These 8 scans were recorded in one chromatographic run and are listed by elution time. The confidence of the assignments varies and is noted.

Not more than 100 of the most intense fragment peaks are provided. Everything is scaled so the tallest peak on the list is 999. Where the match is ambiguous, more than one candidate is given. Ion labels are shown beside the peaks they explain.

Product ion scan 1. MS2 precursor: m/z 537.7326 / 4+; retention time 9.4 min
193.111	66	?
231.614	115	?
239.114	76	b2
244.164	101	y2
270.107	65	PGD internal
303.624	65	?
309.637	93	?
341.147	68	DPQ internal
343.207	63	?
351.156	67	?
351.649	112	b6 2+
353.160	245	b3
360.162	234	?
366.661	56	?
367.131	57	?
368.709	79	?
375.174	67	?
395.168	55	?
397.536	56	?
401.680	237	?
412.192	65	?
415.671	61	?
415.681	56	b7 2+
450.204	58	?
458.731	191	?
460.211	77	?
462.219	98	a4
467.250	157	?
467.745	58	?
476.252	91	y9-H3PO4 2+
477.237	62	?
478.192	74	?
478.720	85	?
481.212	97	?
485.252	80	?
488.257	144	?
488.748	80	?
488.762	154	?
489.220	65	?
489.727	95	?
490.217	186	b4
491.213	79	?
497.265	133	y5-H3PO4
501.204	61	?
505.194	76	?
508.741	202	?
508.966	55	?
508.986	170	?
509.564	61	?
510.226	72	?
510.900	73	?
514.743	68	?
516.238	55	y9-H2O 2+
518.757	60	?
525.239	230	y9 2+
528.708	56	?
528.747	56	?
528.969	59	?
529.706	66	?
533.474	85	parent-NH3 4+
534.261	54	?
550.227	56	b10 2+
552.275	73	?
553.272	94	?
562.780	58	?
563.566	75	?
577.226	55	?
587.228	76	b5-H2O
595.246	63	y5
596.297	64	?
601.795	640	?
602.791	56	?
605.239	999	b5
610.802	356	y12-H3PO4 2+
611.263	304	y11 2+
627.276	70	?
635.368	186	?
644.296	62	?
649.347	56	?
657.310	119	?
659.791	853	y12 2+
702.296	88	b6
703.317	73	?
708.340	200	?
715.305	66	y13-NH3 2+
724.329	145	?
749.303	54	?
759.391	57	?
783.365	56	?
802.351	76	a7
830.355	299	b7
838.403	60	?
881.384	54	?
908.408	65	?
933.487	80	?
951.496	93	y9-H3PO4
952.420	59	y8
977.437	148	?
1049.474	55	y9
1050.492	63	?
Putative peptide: THNHDPQPGDPNSRPSS[+79.9663]PK - favoured; THNHDPQPGDPNSRPS[+79.9663]SPK - outside chance
The peaks do not settle the modification site.

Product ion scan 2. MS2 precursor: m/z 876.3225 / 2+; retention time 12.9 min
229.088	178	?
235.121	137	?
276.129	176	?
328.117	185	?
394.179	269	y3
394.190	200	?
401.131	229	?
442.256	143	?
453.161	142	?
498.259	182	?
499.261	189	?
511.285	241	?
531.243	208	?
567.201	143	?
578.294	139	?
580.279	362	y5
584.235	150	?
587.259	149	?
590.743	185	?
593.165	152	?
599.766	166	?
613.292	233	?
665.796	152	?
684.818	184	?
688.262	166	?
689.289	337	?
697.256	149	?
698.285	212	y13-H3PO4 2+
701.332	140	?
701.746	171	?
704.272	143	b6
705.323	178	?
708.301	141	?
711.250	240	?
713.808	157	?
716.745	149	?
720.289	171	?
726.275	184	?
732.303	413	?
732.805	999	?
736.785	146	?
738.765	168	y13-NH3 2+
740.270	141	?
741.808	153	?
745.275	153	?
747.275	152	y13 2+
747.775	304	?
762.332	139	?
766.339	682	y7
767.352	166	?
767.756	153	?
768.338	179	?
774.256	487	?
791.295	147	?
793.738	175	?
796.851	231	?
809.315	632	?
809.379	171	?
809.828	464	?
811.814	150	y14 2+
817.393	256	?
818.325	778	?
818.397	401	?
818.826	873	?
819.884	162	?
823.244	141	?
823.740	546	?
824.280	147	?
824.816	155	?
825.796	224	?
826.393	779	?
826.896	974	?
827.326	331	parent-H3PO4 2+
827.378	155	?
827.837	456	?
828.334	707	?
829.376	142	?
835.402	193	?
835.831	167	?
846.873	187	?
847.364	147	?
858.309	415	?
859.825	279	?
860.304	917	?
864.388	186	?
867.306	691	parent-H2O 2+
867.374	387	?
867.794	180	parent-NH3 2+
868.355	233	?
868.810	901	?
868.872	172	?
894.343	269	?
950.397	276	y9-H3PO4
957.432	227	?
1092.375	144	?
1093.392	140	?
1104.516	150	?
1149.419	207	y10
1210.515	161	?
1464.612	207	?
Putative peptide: EEQTDTS[+79.9663]DGESVTHH - outside chance; EEQTDT[+79.9663]SDGESVTHH - outside chance
The peaks do not settle the modification site.

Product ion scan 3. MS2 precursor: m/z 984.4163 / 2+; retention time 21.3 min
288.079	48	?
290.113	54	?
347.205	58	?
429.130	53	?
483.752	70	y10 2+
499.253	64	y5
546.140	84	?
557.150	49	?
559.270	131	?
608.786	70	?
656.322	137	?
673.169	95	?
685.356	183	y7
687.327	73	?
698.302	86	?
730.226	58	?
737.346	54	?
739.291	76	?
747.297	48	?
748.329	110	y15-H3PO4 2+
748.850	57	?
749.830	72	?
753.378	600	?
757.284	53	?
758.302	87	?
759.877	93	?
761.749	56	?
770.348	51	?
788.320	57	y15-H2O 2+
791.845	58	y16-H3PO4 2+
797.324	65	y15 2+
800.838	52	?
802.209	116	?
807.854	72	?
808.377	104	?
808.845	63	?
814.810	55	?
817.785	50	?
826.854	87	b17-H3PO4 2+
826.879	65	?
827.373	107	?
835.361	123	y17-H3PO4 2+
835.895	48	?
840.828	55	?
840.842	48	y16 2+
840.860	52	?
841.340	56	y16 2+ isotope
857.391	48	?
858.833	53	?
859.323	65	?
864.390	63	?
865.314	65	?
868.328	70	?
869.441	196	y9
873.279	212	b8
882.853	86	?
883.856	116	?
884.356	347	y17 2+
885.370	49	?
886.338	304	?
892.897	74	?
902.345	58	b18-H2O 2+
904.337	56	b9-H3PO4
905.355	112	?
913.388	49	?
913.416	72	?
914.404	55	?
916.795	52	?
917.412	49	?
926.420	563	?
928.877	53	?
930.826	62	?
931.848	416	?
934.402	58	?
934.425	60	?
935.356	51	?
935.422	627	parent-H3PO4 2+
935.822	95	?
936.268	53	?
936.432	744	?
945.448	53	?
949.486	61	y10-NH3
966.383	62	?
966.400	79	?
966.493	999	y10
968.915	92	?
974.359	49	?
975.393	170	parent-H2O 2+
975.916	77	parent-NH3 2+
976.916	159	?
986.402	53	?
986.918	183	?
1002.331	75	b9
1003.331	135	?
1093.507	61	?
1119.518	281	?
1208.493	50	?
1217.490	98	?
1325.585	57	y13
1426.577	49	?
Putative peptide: SLSSTS[+79.9663]DDEPPSSVSHGAK - uncertain; SLSST[+79.9663]SDDEPPSSVSHGAK - outside chance
The peaks do not settle the modification site.

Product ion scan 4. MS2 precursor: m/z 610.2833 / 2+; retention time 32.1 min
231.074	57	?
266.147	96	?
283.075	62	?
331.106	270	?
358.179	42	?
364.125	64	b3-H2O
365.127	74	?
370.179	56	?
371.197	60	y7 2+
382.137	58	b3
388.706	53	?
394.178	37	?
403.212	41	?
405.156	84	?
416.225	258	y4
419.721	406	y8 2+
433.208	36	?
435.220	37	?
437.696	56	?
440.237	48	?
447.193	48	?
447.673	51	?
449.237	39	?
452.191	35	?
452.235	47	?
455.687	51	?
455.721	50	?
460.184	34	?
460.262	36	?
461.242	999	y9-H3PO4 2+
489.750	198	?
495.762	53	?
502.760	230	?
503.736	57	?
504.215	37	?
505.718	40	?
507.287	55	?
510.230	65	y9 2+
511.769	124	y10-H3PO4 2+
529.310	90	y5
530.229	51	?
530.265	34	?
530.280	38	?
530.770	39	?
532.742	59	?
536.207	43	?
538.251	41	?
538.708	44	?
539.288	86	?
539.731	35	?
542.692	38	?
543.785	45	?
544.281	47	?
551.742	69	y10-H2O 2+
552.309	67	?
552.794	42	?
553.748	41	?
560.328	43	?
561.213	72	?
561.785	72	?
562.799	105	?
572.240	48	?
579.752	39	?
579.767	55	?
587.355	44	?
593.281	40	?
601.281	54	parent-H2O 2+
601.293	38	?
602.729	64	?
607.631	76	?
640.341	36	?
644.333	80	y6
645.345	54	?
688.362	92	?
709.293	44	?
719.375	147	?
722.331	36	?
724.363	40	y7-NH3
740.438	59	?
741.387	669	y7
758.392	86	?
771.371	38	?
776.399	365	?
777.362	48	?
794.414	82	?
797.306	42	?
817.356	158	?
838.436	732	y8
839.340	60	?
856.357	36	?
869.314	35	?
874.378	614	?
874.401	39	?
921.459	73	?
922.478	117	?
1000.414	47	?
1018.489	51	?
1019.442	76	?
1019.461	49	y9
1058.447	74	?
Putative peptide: VTT[+79.9663]PPDIPGSR - secure

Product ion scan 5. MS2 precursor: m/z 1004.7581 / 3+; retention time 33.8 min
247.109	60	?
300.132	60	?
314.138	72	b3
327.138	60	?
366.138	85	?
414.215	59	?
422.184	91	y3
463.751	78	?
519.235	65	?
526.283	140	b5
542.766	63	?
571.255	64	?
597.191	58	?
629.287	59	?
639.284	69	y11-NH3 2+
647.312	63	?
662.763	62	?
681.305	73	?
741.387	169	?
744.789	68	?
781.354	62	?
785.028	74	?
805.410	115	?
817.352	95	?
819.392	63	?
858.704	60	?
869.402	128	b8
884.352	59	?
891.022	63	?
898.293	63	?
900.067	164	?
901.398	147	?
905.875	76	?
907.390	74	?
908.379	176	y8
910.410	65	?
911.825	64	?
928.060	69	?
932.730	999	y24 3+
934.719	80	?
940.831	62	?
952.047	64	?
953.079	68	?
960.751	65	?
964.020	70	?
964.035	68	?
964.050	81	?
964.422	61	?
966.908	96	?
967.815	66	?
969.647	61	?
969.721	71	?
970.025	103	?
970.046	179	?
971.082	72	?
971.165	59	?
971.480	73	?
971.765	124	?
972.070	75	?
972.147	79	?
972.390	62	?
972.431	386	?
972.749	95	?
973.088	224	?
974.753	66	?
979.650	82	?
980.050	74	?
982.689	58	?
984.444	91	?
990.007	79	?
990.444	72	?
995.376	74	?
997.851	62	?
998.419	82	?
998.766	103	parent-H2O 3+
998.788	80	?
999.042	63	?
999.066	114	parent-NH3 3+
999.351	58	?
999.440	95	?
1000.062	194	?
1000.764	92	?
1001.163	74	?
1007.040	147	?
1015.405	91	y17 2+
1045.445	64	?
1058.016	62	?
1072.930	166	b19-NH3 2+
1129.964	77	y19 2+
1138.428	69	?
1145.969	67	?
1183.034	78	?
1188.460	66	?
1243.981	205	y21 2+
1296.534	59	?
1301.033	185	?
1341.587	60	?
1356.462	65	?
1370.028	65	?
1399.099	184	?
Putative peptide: SEPVINNDNPLES[+79.9663]NDEKEGQEATC[+57.0215]SR - outside chance

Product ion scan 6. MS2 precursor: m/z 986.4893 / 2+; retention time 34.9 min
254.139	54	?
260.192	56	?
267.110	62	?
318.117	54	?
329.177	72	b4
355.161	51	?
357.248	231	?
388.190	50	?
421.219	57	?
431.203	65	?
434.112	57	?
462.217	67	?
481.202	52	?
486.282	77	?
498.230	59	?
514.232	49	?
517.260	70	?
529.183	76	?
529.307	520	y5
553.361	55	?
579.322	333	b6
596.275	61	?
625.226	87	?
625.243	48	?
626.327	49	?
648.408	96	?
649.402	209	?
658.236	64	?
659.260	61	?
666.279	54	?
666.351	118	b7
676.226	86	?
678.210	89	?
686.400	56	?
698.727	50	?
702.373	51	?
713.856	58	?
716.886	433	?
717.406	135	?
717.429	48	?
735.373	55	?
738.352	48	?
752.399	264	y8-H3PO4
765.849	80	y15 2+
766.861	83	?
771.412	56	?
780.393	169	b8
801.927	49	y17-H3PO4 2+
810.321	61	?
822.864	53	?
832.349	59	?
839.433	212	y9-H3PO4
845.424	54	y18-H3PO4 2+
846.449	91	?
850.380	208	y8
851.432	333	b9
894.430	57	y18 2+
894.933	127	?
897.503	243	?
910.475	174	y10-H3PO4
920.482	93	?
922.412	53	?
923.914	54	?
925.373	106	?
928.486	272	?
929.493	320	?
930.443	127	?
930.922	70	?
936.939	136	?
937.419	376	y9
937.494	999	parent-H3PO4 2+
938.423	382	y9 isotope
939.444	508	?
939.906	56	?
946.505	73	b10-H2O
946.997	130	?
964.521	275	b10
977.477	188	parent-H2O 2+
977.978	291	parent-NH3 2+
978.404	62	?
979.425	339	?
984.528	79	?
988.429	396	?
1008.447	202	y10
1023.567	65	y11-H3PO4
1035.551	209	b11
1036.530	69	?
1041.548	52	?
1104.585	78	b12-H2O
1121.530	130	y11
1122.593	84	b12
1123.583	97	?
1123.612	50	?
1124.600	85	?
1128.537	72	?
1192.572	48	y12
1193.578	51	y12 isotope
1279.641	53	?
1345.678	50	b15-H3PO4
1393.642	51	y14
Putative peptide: LASGLHSNAIASPGS[+79.9663]PSLGR - secure

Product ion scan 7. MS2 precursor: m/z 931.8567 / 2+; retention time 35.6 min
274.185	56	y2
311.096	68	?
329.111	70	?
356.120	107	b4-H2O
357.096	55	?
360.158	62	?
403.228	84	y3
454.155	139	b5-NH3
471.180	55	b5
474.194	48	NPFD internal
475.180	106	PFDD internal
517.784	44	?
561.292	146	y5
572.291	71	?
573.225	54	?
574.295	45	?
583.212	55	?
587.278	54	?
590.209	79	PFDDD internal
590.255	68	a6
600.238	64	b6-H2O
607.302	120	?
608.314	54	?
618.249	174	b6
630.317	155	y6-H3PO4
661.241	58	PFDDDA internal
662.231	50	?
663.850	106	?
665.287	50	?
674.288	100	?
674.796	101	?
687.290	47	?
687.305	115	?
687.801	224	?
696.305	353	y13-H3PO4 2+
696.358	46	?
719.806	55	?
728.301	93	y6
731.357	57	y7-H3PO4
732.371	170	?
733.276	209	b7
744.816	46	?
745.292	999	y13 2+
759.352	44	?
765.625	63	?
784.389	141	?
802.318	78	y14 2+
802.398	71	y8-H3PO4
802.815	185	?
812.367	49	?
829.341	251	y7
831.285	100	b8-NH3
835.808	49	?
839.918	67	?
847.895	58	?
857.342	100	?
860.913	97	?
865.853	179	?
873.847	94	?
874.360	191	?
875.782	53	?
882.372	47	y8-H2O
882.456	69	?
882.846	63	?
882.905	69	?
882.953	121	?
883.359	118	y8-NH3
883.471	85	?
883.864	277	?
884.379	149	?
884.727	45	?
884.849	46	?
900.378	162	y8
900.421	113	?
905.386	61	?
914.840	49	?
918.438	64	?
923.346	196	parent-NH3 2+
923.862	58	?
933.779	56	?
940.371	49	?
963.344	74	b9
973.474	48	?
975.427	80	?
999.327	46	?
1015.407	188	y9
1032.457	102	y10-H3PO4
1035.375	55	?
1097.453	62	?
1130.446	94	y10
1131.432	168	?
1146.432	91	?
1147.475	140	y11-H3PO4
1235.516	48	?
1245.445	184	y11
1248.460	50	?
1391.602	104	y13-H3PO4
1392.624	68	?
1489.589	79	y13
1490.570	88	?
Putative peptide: GDSNPFDDDATS[+79.9663]GTEVR - probable

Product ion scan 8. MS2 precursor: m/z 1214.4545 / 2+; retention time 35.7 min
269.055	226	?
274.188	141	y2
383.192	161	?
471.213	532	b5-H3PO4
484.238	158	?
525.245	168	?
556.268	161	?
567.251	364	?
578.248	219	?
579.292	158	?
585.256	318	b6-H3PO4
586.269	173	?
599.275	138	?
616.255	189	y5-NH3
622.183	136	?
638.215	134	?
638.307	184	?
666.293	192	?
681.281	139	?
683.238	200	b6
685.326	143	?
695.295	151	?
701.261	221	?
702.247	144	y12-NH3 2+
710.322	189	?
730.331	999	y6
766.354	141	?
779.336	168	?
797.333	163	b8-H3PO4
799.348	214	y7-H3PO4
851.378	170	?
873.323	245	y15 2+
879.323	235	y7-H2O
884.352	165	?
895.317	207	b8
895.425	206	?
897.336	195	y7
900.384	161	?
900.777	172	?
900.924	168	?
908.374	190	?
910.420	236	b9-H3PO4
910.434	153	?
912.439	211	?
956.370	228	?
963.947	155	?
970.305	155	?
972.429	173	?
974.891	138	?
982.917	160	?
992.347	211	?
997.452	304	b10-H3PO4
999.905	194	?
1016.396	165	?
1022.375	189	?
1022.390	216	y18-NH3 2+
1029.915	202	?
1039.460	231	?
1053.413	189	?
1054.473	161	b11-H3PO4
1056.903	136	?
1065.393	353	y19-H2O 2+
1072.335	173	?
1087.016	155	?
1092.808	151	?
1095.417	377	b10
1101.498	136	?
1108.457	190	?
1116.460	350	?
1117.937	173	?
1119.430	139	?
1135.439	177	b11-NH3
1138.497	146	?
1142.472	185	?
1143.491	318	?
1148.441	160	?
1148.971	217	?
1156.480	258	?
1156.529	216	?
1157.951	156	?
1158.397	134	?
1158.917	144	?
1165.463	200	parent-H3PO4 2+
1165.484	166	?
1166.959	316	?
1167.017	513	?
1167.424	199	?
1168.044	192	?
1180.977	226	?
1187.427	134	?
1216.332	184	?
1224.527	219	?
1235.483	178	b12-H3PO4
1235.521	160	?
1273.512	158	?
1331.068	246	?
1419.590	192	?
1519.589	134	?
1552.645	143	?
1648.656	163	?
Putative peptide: S[+79.9663]LSNSNPDISGT[+79.9663]PTS[+79.9663]PDDEVR - uncertain; SLSNS[+79.9663]NPDISGT[+79.9663]PTS[+79.9663]PDDEVR - outside chance; S[+79.9663]LSNSNPDIS[+79.9663]GTPTS[+79.9663]PDDEVR - outside chance; SLSNS[+79.9663]NPDIS[+79.9663]GTPTS[+79.9663]PDDEVR - outside chance
The peaks do not settle the modification site.

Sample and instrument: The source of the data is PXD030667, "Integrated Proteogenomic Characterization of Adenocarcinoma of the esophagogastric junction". organism=Homo sapiens. Protease: trypsin. Measured on autoflex.